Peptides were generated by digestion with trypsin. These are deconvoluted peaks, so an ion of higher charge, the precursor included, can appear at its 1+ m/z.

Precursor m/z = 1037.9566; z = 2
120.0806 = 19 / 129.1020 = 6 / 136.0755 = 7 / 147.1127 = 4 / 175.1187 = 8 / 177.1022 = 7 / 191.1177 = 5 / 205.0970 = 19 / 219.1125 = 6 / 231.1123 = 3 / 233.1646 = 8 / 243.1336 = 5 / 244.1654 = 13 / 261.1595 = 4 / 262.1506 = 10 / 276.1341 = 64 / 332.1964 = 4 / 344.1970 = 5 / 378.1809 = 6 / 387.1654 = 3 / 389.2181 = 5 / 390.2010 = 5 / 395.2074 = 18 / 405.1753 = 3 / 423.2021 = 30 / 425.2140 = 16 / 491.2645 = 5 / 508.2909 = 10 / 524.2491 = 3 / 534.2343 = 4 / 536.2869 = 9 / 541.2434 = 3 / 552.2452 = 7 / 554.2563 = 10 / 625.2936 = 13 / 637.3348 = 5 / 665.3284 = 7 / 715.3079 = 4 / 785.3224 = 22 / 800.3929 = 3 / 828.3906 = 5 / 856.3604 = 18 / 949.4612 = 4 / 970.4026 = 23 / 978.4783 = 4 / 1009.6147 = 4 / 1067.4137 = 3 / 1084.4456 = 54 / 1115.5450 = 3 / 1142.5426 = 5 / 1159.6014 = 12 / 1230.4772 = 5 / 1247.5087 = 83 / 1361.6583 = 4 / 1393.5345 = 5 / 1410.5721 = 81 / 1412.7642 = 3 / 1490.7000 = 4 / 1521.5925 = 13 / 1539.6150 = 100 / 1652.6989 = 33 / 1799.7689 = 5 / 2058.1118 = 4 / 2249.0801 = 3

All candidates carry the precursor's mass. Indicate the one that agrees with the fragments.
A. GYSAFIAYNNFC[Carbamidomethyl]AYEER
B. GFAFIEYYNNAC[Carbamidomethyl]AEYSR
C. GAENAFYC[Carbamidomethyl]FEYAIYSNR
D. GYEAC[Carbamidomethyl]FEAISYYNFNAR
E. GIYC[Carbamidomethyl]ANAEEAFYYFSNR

The answer is B, GFAFIEYYNNAC[Carbamidomethyl]AEYSR.

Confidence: high
Identified fragments: immonium F at 120.0806, immonium Y at 136.0755, y1 at 175.1187, a2 at 177.1022, int(FA-CO) at 191.1177, b2 at 205.0970, int(FA) at 219.1125, int(FI-CO) at 233.1646, int(IE) at 243.1336, int(FI) at 261.1595, y2 at 262.1506, b3 at 276.1341, int(AFI) at 332.1964, int(FIE) at 390.2010, a4 at 395.2074, b4 at 423.2021, y3 at 425.2140, a5 at 508.2909, b5 at 536.2869, y4 at 554.2563, y5 at 625.2936, a6 at 637.3348, b6 at 665.3284, y6 at 785.3224, a7 at 800.3929, b7 at 828.3906, y7 at 856.3604, y8 at 970.4026, y9-NH3 at 1067.4137, y9 at 1084.4456, y10-NH3 at 1230.4772, y10 at 1247.5087, y11-NH3 at 1393.5345, y11 at 1410.5721, y12-H2O at 1521.5925, y12 at 1539.6150, y13 at 1652.6989, y14 at 1799.7689